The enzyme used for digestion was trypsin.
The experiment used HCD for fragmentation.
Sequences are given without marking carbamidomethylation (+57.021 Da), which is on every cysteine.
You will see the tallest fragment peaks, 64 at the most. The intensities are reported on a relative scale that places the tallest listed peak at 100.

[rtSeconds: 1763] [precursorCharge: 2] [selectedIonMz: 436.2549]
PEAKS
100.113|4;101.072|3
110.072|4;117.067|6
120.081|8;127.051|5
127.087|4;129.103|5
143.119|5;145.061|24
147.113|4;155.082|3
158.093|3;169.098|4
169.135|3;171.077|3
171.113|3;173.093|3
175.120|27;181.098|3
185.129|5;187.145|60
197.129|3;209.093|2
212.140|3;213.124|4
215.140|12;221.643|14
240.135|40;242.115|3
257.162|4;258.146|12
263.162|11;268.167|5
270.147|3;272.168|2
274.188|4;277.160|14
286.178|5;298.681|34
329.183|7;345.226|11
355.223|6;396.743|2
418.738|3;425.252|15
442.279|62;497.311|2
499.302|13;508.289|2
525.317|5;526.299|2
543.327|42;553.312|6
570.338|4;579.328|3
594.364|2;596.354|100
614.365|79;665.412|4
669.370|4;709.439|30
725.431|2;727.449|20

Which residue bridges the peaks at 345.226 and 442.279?
The step is 97.053; proline (P) has residue mass 97.053 and matches it.

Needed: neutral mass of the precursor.
Result 870.495 Da; calc: (m/z − 1.00728) × 2.

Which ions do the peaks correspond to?
117.067 a1 | 143.119 internal AV-CO | 145.061 b1 | 155.082 internal AT-H2O | 158.093 y1-NH3 | 169.098 internal PA | 171.113 internal AV | 173.093 internal AT | 175.120 y1 | 185.129 internal LA | 221.643 y4++ | 240.135 b2-H2O | 257.162 y2-NH3 | 258.146 b2 | 263.162 y5-H2O++ | 268.167 internal PAV | 270.147 internal ATP | 272.168 y5++ | 274.188 y2 | 286.178 internal LAT | 298.681 y6-H2O++ | 329.183 b3 | 345.226 y3 | 355.223 y7-H2O++ | 425.252 y4-NH3 | 442.279 y4 | 525.317 y5-H2O | 526.299 y5-NH3 | 543.327 y5 | 596.354 y6-H2O | 614.365 y6 | 709.439 y7-H2O | 727.449 y7

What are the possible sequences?
1. (carb)-TLATPAVR (prob. 0.99)

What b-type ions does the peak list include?
b1, b2 and b3.

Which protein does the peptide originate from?
Lipoamide acyltransferase component of branched-chain alpha-keto acid dehydrogenase complex, mitochondrial (DBT, P11182), residues 171 to 178.

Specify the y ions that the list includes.
y1, y2, y3, y4, y5, y6 and y7.

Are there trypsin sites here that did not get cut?
Count: 0.